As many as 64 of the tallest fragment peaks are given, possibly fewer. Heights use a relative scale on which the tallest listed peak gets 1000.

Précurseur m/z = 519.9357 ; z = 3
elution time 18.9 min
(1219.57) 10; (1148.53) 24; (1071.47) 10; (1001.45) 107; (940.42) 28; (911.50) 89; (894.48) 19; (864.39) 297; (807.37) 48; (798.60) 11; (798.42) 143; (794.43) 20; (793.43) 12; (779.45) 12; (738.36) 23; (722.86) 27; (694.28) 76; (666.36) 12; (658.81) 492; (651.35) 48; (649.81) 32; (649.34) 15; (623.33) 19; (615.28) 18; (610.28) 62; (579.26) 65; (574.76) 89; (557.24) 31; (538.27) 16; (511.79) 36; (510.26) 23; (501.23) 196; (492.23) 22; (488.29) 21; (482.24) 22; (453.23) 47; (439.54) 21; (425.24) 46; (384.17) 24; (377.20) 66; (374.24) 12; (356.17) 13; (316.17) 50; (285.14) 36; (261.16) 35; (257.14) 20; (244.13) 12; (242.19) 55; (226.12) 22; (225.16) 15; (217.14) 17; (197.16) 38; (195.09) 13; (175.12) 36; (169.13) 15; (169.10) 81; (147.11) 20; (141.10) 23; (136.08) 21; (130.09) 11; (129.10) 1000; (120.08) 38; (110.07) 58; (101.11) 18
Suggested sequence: IKPAFHGLDSDMAR (confidence 99%)
Mods: none
Formula: C68H108N20O20S
Precursor error: +5.3 ppm
Intensity explained: 54%
Bonds covered: 12 of 13
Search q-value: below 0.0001
Source protein: AhpF family protein/thioredoxin reductase (DVU_0283, Q72FD1)
Protein's organism: Nitratidesulfovibrio vulgaris
Explained peaks: 658.81 y12^2+ | 864.39 y8 | 501.23 y9^2+ | 1001.45 y9 | 574.76 y10^2+ | 169.10 internal PA | 694.28 y6 | 377.20 y3 | 579.26 y5 | 610.28 y11^2+ | 110.07 imm H | 242.19 b2 | 316.17 internal PAF | 807.37 y7 | 453.23 internal PAFH | 120.08 imm F | 175.12 y1 | 285.14 internal FH | 649.81 y12-18^2+ | 722.86 y13^2+ | 1148.53 y10 | 141.10 internal PA-28 | 482.24 y13^3+ | 492.23 y4 | 439.54 y12^3+ | 257.14 internal FH-28 | 623.33 internal PAFHGL | 101.11 imm K | 225.16 b2-17 | 195.09 internal HG | 356.17 internal AFH | 1219.57 y11
Another precursor seems to contribute: KLFYNLNK/2 at m/z 520.30, with 147.11 y1 | 261.16 y2 | 374.24 y3 | 488.29 y4 | 651.35 y5 | 666.36 b5 | 779.45 b6 | 798.42 y6 | 911.50 y7

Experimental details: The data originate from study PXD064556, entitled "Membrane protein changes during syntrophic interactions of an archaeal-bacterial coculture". Organisms in this study: Nitratidesulfovibrio vulgaris str. Hildenborough and Methanococcus maripaludis S2. Experimental condition: material: whole cells; medium: CCMA medium, anaerobic, 37 °C; time: stationary phase. Protein digestion was performed with trypsin. MS/MS on Orbitrap Exploris 480, fragmentation by HCD.